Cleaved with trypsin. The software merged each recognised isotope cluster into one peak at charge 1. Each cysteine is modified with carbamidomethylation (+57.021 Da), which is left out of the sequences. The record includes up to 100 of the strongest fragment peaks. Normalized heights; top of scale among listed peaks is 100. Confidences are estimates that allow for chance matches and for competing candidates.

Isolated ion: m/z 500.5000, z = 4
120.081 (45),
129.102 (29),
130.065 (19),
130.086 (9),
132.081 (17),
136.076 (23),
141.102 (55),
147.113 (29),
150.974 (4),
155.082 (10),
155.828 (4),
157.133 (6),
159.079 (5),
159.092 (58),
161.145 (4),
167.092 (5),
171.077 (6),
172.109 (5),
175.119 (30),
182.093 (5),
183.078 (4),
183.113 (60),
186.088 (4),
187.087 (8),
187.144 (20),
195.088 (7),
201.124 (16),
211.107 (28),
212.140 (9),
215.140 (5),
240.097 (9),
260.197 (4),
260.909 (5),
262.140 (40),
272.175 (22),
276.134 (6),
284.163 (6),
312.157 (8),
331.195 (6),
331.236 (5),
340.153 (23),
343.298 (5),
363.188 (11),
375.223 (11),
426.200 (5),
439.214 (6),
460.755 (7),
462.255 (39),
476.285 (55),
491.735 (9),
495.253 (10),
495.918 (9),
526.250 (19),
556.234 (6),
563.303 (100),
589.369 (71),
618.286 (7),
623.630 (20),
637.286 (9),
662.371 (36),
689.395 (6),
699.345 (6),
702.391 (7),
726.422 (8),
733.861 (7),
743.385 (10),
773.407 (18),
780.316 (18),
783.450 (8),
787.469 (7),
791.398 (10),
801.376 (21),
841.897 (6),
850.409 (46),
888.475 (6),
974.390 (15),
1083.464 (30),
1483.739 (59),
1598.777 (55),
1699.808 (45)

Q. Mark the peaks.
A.
136.076: Y immonium
159.092: W immonium
175.119: y1+
272.175: a2+
460.755: y8++
476.285: y4+
495.253: y12+++
589.369: y5+
637.286: b10++
726.422: y6+
733.861: y12-NH3++
783.450: y7+
841.897: y14-NH3++
850.409: y14++
1483.739: y12+
1598.777: y13+
1699.808: y14+

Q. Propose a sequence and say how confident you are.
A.
  LWTDYERDHGHLSTLR (99%)

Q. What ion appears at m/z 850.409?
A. The annotation at m/z 850.409 is y14++, which stands for the last 14 residues (TDYERDHGHLSTLR), charge 2+.